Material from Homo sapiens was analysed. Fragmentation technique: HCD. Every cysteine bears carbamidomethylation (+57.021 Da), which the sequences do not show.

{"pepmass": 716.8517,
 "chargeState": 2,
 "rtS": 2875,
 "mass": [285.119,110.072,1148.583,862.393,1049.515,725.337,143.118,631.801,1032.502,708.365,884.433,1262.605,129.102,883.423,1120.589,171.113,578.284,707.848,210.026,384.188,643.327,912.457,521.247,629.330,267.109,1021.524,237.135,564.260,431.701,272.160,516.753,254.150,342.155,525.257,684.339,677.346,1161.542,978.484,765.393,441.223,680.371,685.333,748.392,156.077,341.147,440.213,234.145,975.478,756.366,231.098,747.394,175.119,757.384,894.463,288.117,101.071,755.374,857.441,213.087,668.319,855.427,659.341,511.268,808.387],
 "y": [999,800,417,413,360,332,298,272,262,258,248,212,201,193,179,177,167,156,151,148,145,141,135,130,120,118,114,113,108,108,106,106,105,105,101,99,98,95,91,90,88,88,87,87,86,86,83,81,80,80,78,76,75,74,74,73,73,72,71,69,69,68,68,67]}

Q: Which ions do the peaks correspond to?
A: y2 +HE (285.119), y3 +V (384.188), y4 +H (521.247), y5 +F (668.319), y6 +G (725.337), y7 +H (862.393), y7^2 (431.701), y8 +L (975.478), y9 +G (1032.502), y9^2 (516.753), y10 +E (1161.542), y11^2 +T (631.801), b2 +GL (171.113), b3 +T (272.160), b7 (708.365), b8 +G (765.393), b9 +F (912.457), b10 +H (1049.515), b10^2 (525.257), b11 +V (1148.583), b12^2 +H (643.327), y2-H2O (267.109), b3-H2O (254.150), b5-H2O (440.213), a2 (143.118), a7 (680.371), a10 (1021.524), a11 (1120.589), p-H2O^2 (707.848), internal TE-H2O (213.087), internal TE (231.098), internal HV (237.135), internal TEG (288.117), internal HGF (342.155), internal GFHV (441.223), imm. H (110.072)

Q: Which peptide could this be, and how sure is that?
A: GLTEGLHGFHVHE
Confidence: 99%

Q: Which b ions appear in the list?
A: b2, b3, b7, b8, b9, b10, b11 and b12.